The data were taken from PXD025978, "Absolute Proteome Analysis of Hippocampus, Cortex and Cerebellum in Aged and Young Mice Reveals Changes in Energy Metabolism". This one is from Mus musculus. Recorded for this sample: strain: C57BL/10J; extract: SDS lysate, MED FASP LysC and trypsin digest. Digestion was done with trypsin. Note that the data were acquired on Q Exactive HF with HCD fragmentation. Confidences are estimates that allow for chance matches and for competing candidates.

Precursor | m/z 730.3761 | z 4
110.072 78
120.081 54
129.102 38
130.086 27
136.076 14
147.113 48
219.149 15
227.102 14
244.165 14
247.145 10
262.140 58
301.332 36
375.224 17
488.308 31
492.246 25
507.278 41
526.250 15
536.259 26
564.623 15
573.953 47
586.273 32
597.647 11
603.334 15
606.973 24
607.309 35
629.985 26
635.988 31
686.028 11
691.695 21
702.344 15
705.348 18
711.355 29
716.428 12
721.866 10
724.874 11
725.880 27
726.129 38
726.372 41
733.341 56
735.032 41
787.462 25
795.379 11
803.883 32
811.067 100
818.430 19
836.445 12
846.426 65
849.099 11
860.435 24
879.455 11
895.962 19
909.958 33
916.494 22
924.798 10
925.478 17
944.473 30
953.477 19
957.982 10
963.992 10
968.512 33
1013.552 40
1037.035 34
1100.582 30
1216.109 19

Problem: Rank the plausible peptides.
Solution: RWENFIHSENRHLVSPEALDLLDK
Chance of being right: 0.99

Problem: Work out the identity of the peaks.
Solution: y1 at 147.113, y2 at 262.140, y3 at 375.224, y4 at 488.308, y5 at 603.334, y7 at 787.462, y8 at 916.494, y9 at 1013.552, y9^2 at 507.278, y10 at 1100.582, y17^2 at 968.512, y18^2 at 1037.035, y18^3 at 691.695, b4 at 586.273, b5 at 733.341, b6 at 846.426, b7^2 at 492.246, b12^2 at 803.883, b12^3 at 536.259, b13^2 at 860.435, b13^3 at 573.953, b14^2 at 909.958, b14^3 at 606.973, b15^2 at 953.477, b15^3 at 635.988, b17^3 at 711.355, b18^3 at 735.032, b20^2 at 1216.109, b20^3 at 811.067, b23^3 at 924.798, y1-18 at 129.102, y1-17 at 130.086, b15-18^2 at 944.473, a5 at 705.348, a6 at 818.430, parent-18^4 at 725.880, internal PE at 227.102, internal PEALD at 526.250, immonium H at 110.072, immonium F at 120.081, b14^3+i at 607.309, parent-18^4+i at 726.129

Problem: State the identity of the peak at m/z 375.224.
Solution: Ion y3 is the peak at m/z 375.224: the last 3 residues (LDK), charge 1+.